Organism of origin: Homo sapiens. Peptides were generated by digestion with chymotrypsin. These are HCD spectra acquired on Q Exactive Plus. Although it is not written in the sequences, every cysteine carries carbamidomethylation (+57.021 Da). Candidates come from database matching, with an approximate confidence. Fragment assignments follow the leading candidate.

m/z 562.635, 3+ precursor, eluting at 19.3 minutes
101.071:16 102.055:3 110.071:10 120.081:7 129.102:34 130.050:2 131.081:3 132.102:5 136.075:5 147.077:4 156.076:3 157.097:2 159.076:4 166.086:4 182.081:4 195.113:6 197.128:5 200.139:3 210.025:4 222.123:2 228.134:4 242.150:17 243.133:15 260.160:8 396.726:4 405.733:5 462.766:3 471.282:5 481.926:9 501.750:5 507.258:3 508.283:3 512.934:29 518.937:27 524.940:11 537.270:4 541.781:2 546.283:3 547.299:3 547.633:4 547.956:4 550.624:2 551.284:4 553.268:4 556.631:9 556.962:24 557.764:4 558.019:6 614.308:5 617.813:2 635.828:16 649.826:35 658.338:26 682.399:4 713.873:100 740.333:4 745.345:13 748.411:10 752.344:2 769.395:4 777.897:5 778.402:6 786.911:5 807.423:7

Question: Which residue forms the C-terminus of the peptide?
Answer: L/I = leucine or isoleucine.

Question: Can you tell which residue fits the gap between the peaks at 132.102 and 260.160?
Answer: The gap comes to 128.058. The residue that fits is glutamine (Q), residue mass 128.059.

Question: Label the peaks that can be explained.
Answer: 713.87 is b14++, 649.83 is b13++, 556.96 is precursor-NH3+++, 242.15 is y2-H2O, 101.07 is imm. Q, 243.13 is y2-NH3, 745.35 is b7, 556.63 is precursor-H2O+++, 260.16 is y2, 778.40 is b15++ isotope, 132.10 is y1, 471.28 is y9++, 501.75 is b9++, 614.31 is b12++, 777.90 is b15++, 769.40 is b15-NH3++, 159.08 is b2, 537.27 is b10++, 102.06 is imm. E, 462.77 is y9-NH3++, 131.08 is a2, 200.14 is internal AK

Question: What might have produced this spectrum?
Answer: SAERTAETRAPGAKQL
Estimated probability: 99%

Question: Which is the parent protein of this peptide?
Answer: Regulating synaptic membrane exocytosis protein 1 (RIMS1, Q86UR5), residues 429 to 444.

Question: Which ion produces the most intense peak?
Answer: The peak at m/z 713.873 is assigned to b14++, which represents the first 14 residues (SAERTAETRAPGAK), charge 2+.

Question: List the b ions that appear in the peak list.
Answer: b2, b7, b9, b10, b12, b13, b14 and b15.